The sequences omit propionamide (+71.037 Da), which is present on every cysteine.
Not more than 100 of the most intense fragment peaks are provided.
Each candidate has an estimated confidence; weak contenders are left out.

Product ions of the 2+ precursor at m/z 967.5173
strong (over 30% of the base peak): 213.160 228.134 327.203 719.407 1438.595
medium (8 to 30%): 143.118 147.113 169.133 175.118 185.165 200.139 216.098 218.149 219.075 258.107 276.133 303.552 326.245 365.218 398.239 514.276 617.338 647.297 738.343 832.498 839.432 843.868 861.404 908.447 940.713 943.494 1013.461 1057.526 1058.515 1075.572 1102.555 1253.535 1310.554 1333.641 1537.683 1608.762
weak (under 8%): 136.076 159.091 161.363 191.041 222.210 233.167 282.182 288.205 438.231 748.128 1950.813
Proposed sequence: VLIFQEENEIPASVFAK (99%)
Chemical formula: C90H140N20O27
Monoisotopic mass: 1933.0197 Da
Share of listed intensity explained: 40%
Backbone bonds with an ion: 9 of 16
From protein: SDPR protein (CAVIN2, Q17QZ6)
Location: 197-213
Organism: Bos taurus
Precursor neutral mass: 1933.020 Da
Order not fixed by the main ion series: V1-L2, F4-Q5, N8-E9, P11-V14
Fragment ions: 147.113: y1, 185.165: a2, 200.139: y2-H2O, 213.160: b2, 218.149: y2, 282.182: int. IPA, 326.245: b3, 365.218: y3, 719.407: y7, 832.498: y8, 1075.572: y10, 1102.555: b9, 1333.641: y12, 1608.762: y14

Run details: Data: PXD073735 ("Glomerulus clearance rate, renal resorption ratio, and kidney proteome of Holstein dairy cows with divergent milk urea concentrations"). Source organism: Bos taurus. The digest was prepared with trypsin. For these measurements the instrument was Q Exactive HF.